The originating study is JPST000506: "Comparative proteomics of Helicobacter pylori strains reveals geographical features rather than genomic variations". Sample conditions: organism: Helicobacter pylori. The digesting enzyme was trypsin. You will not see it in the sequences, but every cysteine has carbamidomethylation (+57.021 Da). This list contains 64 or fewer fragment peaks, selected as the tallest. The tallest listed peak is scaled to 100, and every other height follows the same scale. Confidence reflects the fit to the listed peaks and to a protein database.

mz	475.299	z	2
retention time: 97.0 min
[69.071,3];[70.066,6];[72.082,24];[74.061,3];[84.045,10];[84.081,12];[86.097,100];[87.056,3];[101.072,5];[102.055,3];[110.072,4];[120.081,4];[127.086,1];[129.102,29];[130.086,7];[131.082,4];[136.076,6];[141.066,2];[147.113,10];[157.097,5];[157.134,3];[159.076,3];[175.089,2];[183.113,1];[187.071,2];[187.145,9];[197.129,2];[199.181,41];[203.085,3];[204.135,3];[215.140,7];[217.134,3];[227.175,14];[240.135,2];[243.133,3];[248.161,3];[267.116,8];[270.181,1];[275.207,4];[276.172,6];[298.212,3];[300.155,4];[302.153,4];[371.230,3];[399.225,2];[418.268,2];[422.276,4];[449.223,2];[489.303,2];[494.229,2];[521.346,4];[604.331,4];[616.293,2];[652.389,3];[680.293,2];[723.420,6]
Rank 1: LLAMVFKK
Conf.: near certain
Modified residues: none
Molecular formula: C46H80N10O9S
Cleavages seen: 6 of 7
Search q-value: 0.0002
Precursor neutral mass: 948.583 Da
Order not shown by the fragments: none
Identified fragments:
  72.082 imm. V
  84.081 imm. K-NH3
  86.097 imm. L/I
  120.081 imm. F
  129.102 y1-H2O
  130.086 y1-NH3
  147.113 y1
  175.089 int. AM-CO
  199.181 a2
  203.085 int. AM
  227.175 b2
  275.207 y2
  276.172 int. FK
  298.212 b3
  302.153 int. AMV
  422.276 y3
  449.223 int. AMVF
  521.346 y4
  652.389 y5
  723.420 y6